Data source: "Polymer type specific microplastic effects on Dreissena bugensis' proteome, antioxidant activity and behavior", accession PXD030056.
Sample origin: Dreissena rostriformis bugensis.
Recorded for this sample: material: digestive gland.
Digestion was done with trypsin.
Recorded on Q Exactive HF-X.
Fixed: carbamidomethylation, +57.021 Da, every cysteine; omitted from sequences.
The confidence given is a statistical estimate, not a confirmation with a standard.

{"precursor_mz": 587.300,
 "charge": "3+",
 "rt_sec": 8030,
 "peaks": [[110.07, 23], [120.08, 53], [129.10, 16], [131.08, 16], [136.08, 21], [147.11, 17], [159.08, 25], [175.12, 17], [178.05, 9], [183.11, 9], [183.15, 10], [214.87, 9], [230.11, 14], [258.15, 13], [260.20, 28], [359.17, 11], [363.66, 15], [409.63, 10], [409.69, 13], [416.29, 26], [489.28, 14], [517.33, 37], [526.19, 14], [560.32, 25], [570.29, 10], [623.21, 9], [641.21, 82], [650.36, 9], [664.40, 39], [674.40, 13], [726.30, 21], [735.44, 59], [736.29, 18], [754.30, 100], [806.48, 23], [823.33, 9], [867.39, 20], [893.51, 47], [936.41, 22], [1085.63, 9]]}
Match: DTHGDDLLSAAFTGVLK
P(correct): 0.99
Mods: none; Chemical formula: C77H122N20O27; Calculated monoisotopic mass: 1758.8788 Da; From protein: Uncharacterized protein (DPMN_062442, A0A9D4C8T1); Position in protein: 59-75; Measured neutral mass: 1758.878 Da; Stretches of unproven order: D1-D5, G14-V15
Labelled peaks: [(110.07, "imm H"), (120.08, "imm F"), (129.10, "y1-H2O"), (131.08, "SA-CO internal"), (147.11, "y1"), (159.08, "SA internal"), (230.11, "SAA internal"), (258.15, "TGV internal"), (260.20, "y2"), (416.29, "y4"), (517.33, "y5"), (526.19, "b5"), (623.21, "b6-H2O"), (641.21, "b6"), (664.40, "y6"), (726.30, "a7"), (735.44, "y7"), (736.29, "b7-H2O"), (754.30, "b7"), (806.48, "y8"), (867.39, "b8"), (893.51, "y9"), (936.41, "b9-H2O")]